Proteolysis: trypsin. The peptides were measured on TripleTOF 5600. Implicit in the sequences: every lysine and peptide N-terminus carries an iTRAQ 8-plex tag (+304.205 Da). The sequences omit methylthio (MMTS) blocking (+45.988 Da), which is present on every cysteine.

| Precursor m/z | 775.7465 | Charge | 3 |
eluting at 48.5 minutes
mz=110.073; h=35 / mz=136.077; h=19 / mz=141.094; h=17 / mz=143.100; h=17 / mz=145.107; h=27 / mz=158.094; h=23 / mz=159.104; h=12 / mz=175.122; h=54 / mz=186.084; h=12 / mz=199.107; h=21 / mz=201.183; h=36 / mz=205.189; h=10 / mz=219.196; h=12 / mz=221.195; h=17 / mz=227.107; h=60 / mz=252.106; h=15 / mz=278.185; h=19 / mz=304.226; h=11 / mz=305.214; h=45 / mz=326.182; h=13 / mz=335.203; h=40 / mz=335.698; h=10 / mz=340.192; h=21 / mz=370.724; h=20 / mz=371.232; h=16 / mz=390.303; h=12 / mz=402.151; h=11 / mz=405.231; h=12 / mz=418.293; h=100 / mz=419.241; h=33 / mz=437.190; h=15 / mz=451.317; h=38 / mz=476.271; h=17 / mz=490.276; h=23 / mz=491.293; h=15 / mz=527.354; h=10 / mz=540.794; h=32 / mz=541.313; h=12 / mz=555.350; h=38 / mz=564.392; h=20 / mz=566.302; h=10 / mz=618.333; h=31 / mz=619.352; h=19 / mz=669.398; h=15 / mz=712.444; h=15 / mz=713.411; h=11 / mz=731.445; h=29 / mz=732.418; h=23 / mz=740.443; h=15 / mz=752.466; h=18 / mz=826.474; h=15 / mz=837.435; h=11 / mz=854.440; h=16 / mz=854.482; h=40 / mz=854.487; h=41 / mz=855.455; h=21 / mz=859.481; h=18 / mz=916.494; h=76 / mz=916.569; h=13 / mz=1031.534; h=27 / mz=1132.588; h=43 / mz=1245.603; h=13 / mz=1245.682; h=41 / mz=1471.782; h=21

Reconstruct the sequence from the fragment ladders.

The neutral mass calculated from the precursor m/z 775.7465 and charge 3+ is 2324.218 Da.

Reading the y ions from the C-terminus, with water plus a proton (19.018) as the start:
y? 419.241: +400.223 = an unread stretch
y? 490.276: +71.035 = A
y? 618.333: +128.057 = Q
y? 859.481: +241.148 = maybe L/I + Q; order not shown
y? 916.494: +57.013 = G
y? 1031.534: +115.040 = D
y? 1132.588: +101.054 = T
y? 1245.682: +113.094 = L/I
y? 1471.782: +226.100 = maybe E + P; order not shown
Difference between MH+ and the last y ion: 853.44 = an unread stretch

Starting from a proton (1.007), the b series reads from the N-terminus:
b1 418.293: +417.286 = L/I with the terminal +304.21
b2 555.350: +137.057 = H
b3 669.398: +114.048 = N
b4 740.443: +71.045 = A
b5 854.482: +114.039 = N

Together the steps give LHNAN[gap 226.100]LTDG[gap 241.148]QA[gap 400.223], with each open stretch written as its mass. L is written for L/I.

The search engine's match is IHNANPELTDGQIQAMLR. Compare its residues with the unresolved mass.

The gap of 226.100 is PE, calculated 226.095.
The gap of 241.148 is QI, calculated 241.143.
The gap of 400.223 is MLR, calculated 400.226.
Its calculated mass is 2324.221 Da, and the precursor gives 2324.218.

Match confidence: near certain, 99%
Peak assignments: 419.24 = y3 | 490.28 = y4 | 618.33 = y5 | 859.48 = y7 | 916.49 = y8 | 1031.53 = y9 | 1132.59 = y10 | 1245.68 = y11 | 1471.78 = y13 | 418.29 = b1 | 555.35 = b2 | 278.19 = b2²⁺ | 669.40 = b3 | 335.20 = b3²⁺ | 740.44 = b4 | 370.72 = b4²⁺ | 854.48 = b5 | 476.27 = b6²⁺ | 540.79 = b7²⁺ | 854.44 = b13²⁺ | 158.09 = y1-NH3 | 837.44 = b5-NH3 | 390.30 = a1 | 527.35 = a2 | 712.44 = a4 | 437.19 = int. HNAN | 110.07 = immonium H | 305.21 = cleaved tag